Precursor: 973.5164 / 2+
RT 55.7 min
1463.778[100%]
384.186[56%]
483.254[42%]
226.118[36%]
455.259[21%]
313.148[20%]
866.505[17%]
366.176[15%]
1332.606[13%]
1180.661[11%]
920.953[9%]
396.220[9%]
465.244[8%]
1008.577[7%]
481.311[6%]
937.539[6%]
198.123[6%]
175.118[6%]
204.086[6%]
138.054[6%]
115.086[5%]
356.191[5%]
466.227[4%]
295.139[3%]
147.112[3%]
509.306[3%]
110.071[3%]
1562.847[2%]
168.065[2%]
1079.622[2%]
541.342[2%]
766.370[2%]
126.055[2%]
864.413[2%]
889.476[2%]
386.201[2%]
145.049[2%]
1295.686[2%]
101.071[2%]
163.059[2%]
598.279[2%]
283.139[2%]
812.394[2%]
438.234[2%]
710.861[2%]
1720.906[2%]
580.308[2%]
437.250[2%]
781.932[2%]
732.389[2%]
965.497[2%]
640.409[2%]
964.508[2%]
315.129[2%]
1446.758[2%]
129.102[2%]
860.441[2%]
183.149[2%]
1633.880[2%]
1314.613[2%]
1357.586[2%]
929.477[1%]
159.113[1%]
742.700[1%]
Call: PQSAVPADTAAAPEVGPVLR [99%]
Elemental formula: C85H140N24O28
Calculated monoisotopic mass: 1945.0269 Da
Precursor mass error: -4.4 ppm
Matched intensity: 79%
Protein's organism: Homo sapiens
Ions assigned: 1463.778 y15; 384.186 b4; 483.254 b5; 226.118 b2; 455.259 a5; 313.148 b3; 866.505 y8; 366.176 b4-H2O; 1180.661 y12; 465.244 b5-H2O; 1008.577 y10; 937.539 y9; 198.123 a2; 175.118 y1; 356.191 a4; 466.227 b5-NH3; 295.139 b3-H2O; 1562.847 y16; 1079.622 y11; 541.342 y5; 766.370 b8; 386.201 int QSAV; 1295.686 y13; 101.071 immonium Q; 1720.906 y18; 580.308 b6; 781.932 y16++; 732.389 y15++; 640.409 y6; 964.508 prec-H2O++; 1446.758 y15-NH3; 1633.880 y17

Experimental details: The sample material stems from Homo sapiens. Sample conditions: material: bladder tissue; method: LC-MS/MS, Q Exactive HF. The fragments were produced by HCD.